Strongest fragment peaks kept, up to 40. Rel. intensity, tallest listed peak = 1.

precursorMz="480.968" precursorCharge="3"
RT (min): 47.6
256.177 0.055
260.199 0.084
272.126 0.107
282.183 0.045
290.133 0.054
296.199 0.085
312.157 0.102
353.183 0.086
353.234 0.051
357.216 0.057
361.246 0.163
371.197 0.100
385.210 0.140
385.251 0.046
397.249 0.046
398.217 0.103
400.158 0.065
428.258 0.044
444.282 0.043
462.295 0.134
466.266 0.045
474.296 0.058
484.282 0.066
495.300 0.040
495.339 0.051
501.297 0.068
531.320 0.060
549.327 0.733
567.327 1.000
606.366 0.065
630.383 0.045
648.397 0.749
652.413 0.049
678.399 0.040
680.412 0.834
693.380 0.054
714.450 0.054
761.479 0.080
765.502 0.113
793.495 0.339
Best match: VRPVDLLVSTTLK [very strong]
PTMs: none
Molecular formula: C65H117N17O19
Bonds covered: 10 of 12
Precursor neutral mass: 1439.882 Da
Order not fixed by the main ion series: V1-R2, L12-K13
Fragment assignments:
b2: 256.18
y2: 260.20
int. STT-H2O: 272.13
int. STT: 290.13
int. PVD: 312.16
b3: 353.23
y3: 361.25
b7^2+: 397.25
y4-H2O: 444.28
y4: 462.30
y9^2+: 495.30
y5-H2O: 531.32
y5: 549.33
b5: 567.33
y6-H2O: 630.38
y6: 648.40
a6: 652.41
b6: 680.41
y7: 761.48
a7: 765.50
b7: 793.50

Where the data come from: Taxonomy: Hordeum vulgare. Conditions of this sample: strain: Morex. Protease used: trypsin. Run on maXis.